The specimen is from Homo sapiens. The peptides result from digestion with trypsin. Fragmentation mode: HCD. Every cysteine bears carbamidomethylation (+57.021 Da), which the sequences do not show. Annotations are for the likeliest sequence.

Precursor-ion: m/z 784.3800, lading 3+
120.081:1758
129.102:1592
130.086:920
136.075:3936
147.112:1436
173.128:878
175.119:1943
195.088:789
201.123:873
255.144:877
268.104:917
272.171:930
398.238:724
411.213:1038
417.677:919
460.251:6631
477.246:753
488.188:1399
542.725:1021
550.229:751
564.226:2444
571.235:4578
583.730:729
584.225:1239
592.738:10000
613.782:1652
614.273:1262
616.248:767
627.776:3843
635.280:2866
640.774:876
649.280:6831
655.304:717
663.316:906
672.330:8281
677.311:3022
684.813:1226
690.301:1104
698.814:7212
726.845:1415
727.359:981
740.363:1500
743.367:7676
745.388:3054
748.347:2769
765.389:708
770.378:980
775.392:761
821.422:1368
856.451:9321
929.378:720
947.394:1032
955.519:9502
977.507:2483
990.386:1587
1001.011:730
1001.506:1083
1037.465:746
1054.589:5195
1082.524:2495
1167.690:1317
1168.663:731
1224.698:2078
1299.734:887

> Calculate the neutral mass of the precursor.
Subtract 1.00728 from the m/z and multiply the result by 3: 2350.118 Da.

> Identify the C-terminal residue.
Arginine (R)

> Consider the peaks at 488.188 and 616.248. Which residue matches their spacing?
The gap equals 128.060 and corresponds to glutamine (Q), which has a residue mass of 128.059.

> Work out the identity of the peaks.
175.12 y1 +R | 272.17 y2 +P | 460.25 y4 +TS | 672.33 y6 +PD | 743.37 y7 +A | 856.45 y8 +I | 955.52 y9 +V | 1054.59 y10 +V | 1224.70 y12 +GL | 1001.01 y19^2+ | 488.19 b4 | 616.25 b5 +Q | 990.39 b9 | 564.23 b10^2+ +H | 592.74 b11^2+ +G | 649.28 b12^2+ +L | 698.81 b13^2+ +V | 748.35 b14^2+ +V | 255.14 y2-NH3 | 655.30 y6-NH3 | 583.73 b11-H2O^2+ | 584.23 b11-NH3^2+ | 640.77 b12-NH3^2+ | 690.30 b13-NH3^2+ | 195.09 int. HG | 136.08 imm. Y | 1001.51 y19^2+ iso1

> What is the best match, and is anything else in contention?
[+43.0058]-SGYHQSASEHGLVVIAPDTSPR - 0.99

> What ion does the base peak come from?
m/z: 592.738 | Ion: b11^2+ | Description: the first 11 residues (SGYHQSASEHG), charge 2+